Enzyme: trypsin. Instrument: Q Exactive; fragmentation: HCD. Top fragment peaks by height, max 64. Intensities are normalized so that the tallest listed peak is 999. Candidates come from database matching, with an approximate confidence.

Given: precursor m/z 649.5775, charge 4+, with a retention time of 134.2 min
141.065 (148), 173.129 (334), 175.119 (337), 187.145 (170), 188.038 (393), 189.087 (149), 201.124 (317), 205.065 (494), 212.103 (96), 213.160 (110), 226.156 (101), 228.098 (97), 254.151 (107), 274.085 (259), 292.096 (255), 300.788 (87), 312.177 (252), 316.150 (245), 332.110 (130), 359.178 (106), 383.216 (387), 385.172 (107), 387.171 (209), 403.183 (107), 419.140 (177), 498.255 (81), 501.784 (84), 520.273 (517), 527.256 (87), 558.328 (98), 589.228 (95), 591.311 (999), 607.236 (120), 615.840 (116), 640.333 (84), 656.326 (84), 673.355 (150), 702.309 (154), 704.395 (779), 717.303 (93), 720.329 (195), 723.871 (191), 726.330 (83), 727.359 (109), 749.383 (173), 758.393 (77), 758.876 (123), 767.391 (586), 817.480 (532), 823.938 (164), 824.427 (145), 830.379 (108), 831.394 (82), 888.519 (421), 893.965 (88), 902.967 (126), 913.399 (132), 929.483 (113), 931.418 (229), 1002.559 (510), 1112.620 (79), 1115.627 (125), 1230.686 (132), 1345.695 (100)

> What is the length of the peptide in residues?
25 residues.

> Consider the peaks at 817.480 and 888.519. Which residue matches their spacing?
The residue mass of alanine (A) is 71.037, which matches the gap of 71.039.

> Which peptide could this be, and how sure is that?
GM[Oxidation]SISDLAGTLSTDDLNALIAHAHR (99%)

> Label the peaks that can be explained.
b2-CH4SO: 141.07
int. SI-CO: 173.13
y1: 175.12
int. ST: 189.09
int. SI: 201.12
b2: 205.07
b3-CH4SO: 228.10
b3-H2O: 274.09
b3: 292.10
y2: 312.18
int. ISD: 316.15
int. TDD: 332.11
y3: 383.22
b4-H2O: 387.17
int. SISD: 403.18
int. STDD: 419.14
y9^2+: 501.78
y4: 520.27
y10^2+: 558.33
b6-H2O: 589.23
y5: 591.31
b6: 607.24
y11^2+: 615.84
b7-CH4SO: 656.33
y12^2+: 673.36
b7-H2O: 702.31
y6: 704.40
b7: 720.33
y13^2+: 723.87
b8-CH4SO: 727.36
y14-H2O^2+: 758.39
y14-NH3^2+: 758.88
y14^2+: 767.39
y7: 817.48
y15^2+: 823.94
b9-H2O: 830.38
y8: 888.52
y17-H2O^2+: 893.97
y17^2+: 902.97
y18-H2O^2+: 929.48
b10-H2O: 931.42
y9: 1002.56
y11: 1230.69
y12: 1345.70

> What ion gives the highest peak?
Assignment for m/z 591.311: y5, i.e. the last 5 residues (AHAHR), charge 1+.

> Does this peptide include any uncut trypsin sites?
None present.

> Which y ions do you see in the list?
y1, y2, y3, y4, y5, y6, y7, y8, y9, y10, y11, y12, y13, y14, y15 and y17.

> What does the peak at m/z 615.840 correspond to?
m/z 615.840 is assigned as y11^2+, that is, the last 11 residues (DLNALIAHAHR), charge 2+.